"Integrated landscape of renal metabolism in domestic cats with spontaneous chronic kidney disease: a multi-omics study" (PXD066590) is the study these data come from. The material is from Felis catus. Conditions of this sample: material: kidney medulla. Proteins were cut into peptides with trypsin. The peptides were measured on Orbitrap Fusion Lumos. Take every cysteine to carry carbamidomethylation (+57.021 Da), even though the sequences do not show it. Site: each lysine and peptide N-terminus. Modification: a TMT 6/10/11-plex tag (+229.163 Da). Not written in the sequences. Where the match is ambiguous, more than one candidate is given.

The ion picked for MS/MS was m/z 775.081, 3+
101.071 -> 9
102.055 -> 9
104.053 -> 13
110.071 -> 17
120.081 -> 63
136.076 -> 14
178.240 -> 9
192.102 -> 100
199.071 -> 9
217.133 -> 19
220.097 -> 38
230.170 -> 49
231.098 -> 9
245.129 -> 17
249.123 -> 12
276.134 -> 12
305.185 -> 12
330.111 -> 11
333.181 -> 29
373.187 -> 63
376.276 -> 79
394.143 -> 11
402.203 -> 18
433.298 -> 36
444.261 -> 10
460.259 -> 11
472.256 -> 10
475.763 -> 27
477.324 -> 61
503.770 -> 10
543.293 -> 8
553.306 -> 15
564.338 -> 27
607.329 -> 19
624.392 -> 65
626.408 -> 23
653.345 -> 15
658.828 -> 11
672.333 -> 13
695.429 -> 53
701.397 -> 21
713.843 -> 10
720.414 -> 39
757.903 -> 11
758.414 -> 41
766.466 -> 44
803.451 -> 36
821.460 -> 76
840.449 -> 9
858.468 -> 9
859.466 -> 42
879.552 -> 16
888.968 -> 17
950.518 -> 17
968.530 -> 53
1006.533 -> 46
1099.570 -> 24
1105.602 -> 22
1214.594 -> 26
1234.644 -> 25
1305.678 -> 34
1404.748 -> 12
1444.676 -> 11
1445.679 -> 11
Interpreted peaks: 102.055: imm E; 104.053: imm M; 120.081: imm F; 230.170: intact tag; 231.098: int TE; 249.123: int TF; 376.276: y1; 394.143: int FMN(deam); 460.259: b2; 477.324: y2; 607.329: b3; 624.392: y3; 695.429: y4; 720.414: b4; 766.466: y5; 803.451: b5-H2O; 821.460: b5; 879.552: y6; 950.518: b6-H2O; 968.530: b6; 1099.570: b7; 1214.594: b8; 1444.676: b10; 1445.679: b10 iso1
Peptide call: TEFLTFMN(deam)TELAAFTK [high, 99%]
Modifications: deamidation on N8 | Formula: C102[13C]8H169N19[15N]2O31S | Calculated monoisotopic mass: 2322.2223 Da | Cleavages seen: 13 of 15 | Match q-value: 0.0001 | Source protein: Protein S100 (S100A11, A0ABI7ZF55) | Location: 37-52 | Protein's organism: Felis catus